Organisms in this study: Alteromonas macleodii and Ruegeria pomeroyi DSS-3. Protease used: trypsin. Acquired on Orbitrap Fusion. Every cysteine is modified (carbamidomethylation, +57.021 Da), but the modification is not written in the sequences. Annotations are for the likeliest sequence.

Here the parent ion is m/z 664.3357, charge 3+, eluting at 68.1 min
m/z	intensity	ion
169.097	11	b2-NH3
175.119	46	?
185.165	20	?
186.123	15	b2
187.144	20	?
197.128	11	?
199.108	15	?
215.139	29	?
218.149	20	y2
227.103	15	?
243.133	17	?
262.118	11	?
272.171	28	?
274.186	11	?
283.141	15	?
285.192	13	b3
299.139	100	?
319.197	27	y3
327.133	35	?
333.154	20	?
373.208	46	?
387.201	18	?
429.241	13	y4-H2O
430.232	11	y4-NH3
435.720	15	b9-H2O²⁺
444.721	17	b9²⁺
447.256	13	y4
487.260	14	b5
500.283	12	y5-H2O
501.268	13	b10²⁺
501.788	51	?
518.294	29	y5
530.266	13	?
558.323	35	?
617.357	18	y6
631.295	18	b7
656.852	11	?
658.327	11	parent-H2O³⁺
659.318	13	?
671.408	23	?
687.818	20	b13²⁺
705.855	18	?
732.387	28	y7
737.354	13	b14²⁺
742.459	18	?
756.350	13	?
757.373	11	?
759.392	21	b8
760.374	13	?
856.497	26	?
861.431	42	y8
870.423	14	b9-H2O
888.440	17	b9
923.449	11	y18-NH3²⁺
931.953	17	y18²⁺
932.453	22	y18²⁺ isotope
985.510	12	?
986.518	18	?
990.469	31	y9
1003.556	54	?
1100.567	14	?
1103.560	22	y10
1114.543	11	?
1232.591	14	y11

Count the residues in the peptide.
19 residues.

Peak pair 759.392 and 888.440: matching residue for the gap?
Measured gap 129.048 versus residue mass 129.043: a match to glutamate (E).

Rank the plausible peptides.
#1 KGVSDGSKELEEDVAQTAK [0.99]

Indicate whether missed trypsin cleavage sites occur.
Total missed: 2 (after K1 and K8).

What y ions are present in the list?
y2, y3, y4, y5, y6, y7, y8, y9, y10, y11 and y18.

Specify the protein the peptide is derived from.
Sec-independent protein translocase protein TatA (tatA, Q5LQ13, Ruegeria pomeroyi), residues 42 to 60.

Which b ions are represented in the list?
b2, b3, b5, b7, b8, b9, b10, b13 and b14.